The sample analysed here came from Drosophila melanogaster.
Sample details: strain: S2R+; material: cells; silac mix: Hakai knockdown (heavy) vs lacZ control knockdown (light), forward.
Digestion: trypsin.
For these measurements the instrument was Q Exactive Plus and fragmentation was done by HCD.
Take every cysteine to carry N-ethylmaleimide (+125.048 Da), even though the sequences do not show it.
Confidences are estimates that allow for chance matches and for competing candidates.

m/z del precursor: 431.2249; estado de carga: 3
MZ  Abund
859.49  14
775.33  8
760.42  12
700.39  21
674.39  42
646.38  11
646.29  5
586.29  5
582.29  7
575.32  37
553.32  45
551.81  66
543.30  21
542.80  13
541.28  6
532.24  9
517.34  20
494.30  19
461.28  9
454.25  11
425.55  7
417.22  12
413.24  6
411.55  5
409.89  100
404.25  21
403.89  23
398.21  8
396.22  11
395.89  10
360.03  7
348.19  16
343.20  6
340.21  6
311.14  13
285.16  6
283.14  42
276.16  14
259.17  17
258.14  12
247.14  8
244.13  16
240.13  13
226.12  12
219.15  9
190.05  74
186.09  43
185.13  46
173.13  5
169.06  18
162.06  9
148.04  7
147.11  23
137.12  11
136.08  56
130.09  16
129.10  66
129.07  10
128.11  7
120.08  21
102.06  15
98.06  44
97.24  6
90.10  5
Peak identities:
147.11 → y1
276.16 → y2
404.25 → y3
517.34 → y4
259.17 → y4^2+
646.38 → y5
760.42 → y6
859.49 → y7
494.30 → y8^2+
551.81 → y9^2+
190.05 → b1
532.24 → b4
646.29 → b5
775.33 → b6
129.10 → y1-H2O
130.09 → y1-NH3
258.14 → y2-H2O
542.80 → y9-H2O^2+
543.30 → y9-NH3^2+
582.29 → b5-CH4SO
162.06 → a1
409.89 → precursor-CH4SO^3+
425.55 → precursor-NH3^3+
343.20 → DKV internal
102.06 → imm. E
Matches:
1) (ac)-M(ox)DKVNELKEK (99%)
Calculated monoisotopic mass: 1290.6490 Da
Error: +3.0 ppm
Share of listed intensity explained: 46%
Bonds covered: 9 of 9
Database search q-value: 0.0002
Protein match: Stress-induced-phosphoprotein 1 (Stip1, Q9VPN5)
Organism: Drosophila melanogaster
Order not shown by the fragments: none